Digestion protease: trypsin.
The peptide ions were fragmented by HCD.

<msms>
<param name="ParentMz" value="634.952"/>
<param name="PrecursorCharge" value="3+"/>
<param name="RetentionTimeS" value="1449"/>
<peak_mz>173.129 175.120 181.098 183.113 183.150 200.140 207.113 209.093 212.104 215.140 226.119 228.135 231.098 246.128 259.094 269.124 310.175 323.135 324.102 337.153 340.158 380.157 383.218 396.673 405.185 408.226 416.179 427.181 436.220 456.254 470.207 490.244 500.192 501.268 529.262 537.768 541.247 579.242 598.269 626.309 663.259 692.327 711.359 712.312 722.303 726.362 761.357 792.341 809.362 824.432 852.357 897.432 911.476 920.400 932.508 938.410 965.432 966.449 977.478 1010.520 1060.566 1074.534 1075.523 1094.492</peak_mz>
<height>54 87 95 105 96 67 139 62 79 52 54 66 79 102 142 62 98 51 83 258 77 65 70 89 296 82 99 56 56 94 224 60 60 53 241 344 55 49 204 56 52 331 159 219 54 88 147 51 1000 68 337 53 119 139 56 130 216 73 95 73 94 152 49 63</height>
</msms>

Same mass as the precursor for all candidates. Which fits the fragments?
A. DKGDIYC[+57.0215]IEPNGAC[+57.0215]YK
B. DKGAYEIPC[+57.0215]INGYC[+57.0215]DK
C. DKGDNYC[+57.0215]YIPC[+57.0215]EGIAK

Which one? A, DKGDIYC[+57.0215]IEPNGAC[+57.0215]YK. b and y ions matched in the spectrum: 14 for A, 0 for B and 1 for C.

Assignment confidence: 99%
Ions assigned: PN internal at 212.10 | b2-H2O at 226.12 | PNG internal at 269.12 | y2 at 310.18 | YC[+57.0215] internal at 324.10 | y7-NH3++ at 396.67 | y7++ at 405.19 | b4 at 416.18 | y3 at 470.21 | PNGAC[+57.0215] internal at 500.19 | a5 at 501.27 | b5 at 529.26 | y4 at 541.25 | y5 at 598.27 | PNGAC[+57.0215]Y internal at 663.26 | b6 at 692.33 | y6 at 712.31 | y7-NH3 at 792.34 | y7 at 809.36 | b7 at 852.36 | y8-H2O at 920.40 | y8 at 938.41 | b8 at 965.43 | b9 at 1094.49